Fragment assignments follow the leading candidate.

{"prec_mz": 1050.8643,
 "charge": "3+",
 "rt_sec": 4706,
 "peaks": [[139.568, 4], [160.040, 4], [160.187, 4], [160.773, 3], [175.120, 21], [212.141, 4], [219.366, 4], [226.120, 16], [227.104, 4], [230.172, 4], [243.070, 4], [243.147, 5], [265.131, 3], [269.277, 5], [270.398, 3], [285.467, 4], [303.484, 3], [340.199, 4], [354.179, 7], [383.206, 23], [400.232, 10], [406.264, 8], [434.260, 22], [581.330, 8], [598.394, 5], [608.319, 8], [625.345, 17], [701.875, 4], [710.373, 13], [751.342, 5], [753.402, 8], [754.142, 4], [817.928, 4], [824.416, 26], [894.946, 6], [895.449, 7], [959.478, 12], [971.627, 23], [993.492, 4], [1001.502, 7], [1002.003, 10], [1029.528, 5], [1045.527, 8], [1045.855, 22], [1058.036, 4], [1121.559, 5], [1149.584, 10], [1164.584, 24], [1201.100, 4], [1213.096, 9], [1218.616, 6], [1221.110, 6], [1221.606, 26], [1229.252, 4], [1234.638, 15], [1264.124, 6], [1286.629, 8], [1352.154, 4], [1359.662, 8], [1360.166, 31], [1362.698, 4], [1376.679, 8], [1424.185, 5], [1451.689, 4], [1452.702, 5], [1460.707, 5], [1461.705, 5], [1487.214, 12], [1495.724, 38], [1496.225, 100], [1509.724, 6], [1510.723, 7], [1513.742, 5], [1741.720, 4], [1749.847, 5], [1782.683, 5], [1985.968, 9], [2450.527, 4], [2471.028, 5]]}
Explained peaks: 175.120 [y1 +R]; 400.232 [y3 +PQ]; 625.345 [y5 +PQ]; 753.402 [y6 +Q]; 1234.638 [y10]; 1362.698 [y11 +Q]; 1001.502 [y16^2]; 1221.110 [y20^2]; 434.260 [b1 +(+304.21)-E]; 581.330 [b2 +F]; 710.373 [b3 +E]; 824.416 [b4 +N]; 1149.584 [b7 +PEV]; 701.875 [b9^2 +PR]; 894.946 [b12^2 +EEQ]; 383.206 [y3-17]; 608.319 [y5-17]; 406.264 [a1]; 354.179 [internal-QQP]; 895.449 [b12^2 iso1]; 1002.003 [y16^2 iso1]
Plausible peptides:
1) (+304.21)-EFENPEVPREEQQPQQQQPQPQR: 99%
Mods: a TMTpro tag on the N-terminus
Molecular formula: C128[13C]7H209N39[15N]2O46
Error: +8.2 ppm
Share of listed intensity explained: 31%
Bonds covered: 12 of 22
Protein: Double-strand-break repair protein rad21 homolog (Rad21, Q61550)
Location: 419-441
Organism: Mus musculus
Measured neutral mass: 3149.571 Da
Order not fixed by the main ion series: P5-V7, P8-R9, E10-Q12, P14-Q17, P19-Q20, P21-Q22

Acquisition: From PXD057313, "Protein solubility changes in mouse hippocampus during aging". The biological material was derived from Mus musculus. Recorded for this sample: run type: fraction series; material: hippocampus; fraction: 12. The proteins underwent trypsin digestion. Spectra were acquired by HCD fragmentation; the instrument was Orbitrap Exploris 480.